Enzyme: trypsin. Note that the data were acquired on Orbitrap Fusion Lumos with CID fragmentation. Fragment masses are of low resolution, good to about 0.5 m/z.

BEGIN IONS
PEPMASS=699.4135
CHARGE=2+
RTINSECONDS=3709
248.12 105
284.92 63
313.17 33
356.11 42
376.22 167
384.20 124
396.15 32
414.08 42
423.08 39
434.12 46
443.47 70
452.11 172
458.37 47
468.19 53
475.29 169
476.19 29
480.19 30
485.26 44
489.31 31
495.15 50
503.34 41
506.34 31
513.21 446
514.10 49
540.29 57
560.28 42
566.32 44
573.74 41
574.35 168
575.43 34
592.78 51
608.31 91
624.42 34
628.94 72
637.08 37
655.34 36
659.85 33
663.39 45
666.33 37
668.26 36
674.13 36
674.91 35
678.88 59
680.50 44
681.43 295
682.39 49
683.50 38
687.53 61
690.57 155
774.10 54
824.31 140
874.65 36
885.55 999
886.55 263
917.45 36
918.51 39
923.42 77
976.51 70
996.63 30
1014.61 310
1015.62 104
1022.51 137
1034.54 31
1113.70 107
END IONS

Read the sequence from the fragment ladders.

The neutral mass is 1396.812 Da for the 2+ precursor at m/z 699.4135.

y ions read from the C-terminal end; the starting point is water plus a proton (19.018):
y1 376.22: +357.20 = K(+229.16)
y2 475.29: +99.07 = V
y3 574.35: +99.06 = V
y? 885.55: +311.20 = an unassigned stretch
y? 1014.61: +129.06 = E
y? 1113.70: +99.09 = V
Gap from the last y ion to MH+: 284.12 = tentatively F + H, or H + M(+15.99), or Q + R, order unknown

From the N-terminus, the b series, with one proton (1.007) as its origin:
b? 384.20: +383.19 = an unassigned stretch
b? 513.21: +129.01 = E
b? 824.31: +311.10 = an unassigned stretch
b? 923.42: +99.11 = V
b? 1022.51: +99.09 = V
From the last b ion to the whole peptide (MH+, less water): 357.30 = K(+229.16)

Putting the steps together: {284.12}VE{311.10}VVK(tmt). This is not a full sequence.

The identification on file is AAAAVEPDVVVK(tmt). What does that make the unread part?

The gap of 284.12 is AAAA, calculated 284.148.
The gap of 311.10 is PDV, calculated 311.148.
Its calculated mass is 1396.813 Da, and the precursor gives 1396.812.

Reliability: 0.99
Fragment ions:
356.11 → a5
376.22 → y1
384.20 → b5
475.29 → y2
476.19 → y2 M+1
485.26 → a6
495.15 → b6-18
513.21 → b6
514.10 → b6 M+1
574.35 → y3
575.43 → y3 M+1
592.78 → y9^2+
690.57 → precursor-18^2+
824.31 → b9
885.55 → y6
886.55 → y6 M+1
923.42 → b10
996.63 → y7-18
1014.61 → y7
1015.62 → y7 M+1
1022.51 → b11
1113.70 → y8